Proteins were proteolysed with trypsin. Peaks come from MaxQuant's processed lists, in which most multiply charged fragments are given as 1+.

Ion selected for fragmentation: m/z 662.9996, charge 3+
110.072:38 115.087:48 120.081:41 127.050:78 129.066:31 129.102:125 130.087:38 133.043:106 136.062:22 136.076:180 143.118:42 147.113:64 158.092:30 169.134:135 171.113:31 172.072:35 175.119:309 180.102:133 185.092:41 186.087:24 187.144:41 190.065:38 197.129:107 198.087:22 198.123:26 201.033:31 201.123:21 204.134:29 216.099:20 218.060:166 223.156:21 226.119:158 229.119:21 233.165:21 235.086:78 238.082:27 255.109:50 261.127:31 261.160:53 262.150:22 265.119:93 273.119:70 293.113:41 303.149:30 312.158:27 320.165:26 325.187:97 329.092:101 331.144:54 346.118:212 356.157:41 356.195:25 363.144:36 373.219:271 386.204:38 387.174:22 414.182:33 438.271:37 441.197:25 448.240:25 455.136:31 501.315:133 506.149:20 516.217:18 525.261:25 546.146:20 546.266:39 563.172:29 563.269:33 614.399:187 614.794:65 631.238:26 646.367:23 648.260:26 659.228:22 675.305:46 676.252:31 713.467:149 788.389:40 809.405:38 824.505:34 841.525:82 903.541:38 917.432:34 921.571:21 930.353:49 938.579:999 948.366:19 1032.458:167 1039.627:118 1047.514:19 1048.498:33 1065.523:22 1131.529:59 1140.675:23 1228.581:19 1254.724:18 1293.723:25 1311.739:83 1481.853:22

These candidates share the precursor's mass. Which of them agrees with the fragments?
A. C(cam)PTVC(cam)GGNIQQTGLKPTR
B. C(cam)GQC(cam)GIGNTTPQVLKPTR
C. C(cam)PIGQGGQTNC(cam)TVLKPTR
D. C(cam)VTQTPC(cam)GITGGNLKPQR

It's B: C(cam)GQC(cam)GIGNTTPQVLKPTR.

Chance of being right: 0.99
Ions assigned:
938.579	y8
175.119	y1
373.219	y3
346.118	b3
614.399	y5
218.060	b2
226.119	internal PQ
713.467	y6
501.315	y4
1039.627	y9
133.043	a1
329.092	b3-NH3
325.187	internal PQV
1311.739	y12
841.525	y7
273.119	internal GNT
331.144	internal C(cam)GI
255.109	internal GNT-H2O
930.353	b9-H2O
143.118	internal GI-CO
386.204	internal IGNT
190.065	a2
438.271	internal PQVL
172.072	internal GN
824.505	y7-NH3
171.113	internal GI
676.252	b6
158.092	y1-NH3
563.172	b5
198.123	internal PQ-CO
648.260	a6
356.195	y3-NH3
1293.723	y12-H2O
186.087	internal GQ
1140.675	y10
659.228	b6-NH3
198.087	internal NT-H2O
1481.853	y14
216.099	internal NT
506.149	b4
546.146	b5-NH3
948.366	b9
1254.724	y11